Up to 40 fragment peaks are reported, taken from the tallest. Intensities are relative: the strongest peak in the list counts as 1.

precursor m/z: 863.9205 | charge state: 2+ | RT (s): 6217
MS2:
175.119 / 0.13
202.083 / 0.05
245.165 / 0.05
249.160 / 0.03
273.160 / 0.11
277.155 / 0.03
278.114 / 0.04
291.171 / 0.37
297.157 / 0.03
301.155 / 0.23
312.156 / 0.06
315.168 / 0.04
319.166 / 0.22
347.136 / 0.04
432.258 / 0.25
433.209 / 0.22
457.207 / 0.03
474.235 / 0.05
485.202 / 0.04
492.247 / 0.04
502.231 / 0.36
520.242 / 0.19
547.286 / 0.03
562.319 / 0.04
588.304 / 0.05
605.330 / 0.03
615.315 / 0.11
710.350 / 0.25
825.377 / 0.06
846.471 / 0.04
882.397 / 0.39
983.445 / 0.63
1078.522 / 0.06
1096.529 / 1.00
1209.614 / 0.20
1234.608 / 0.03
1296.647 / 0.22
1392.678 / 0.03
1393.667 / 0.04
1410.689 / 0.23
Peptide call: DTLYEC(cam)VNAVLQSSK
ID confidence: 60%
Precursor neutral mass: 1725.826 Da
Fragment ions:
  312.156 b3-18
  562.319 y5
  846.471 y8
  1234.608 y11

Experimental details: The biological material was derived from Bombyx mori. Sample conditions: material: whole animal; time: pupa, day 3 post-pupation; stage: pupa. Peptides were produced with trypsin as the protease. The peptide ions were fragmented by HCD; the mass spectrometer was Orbitrap Exploris 480.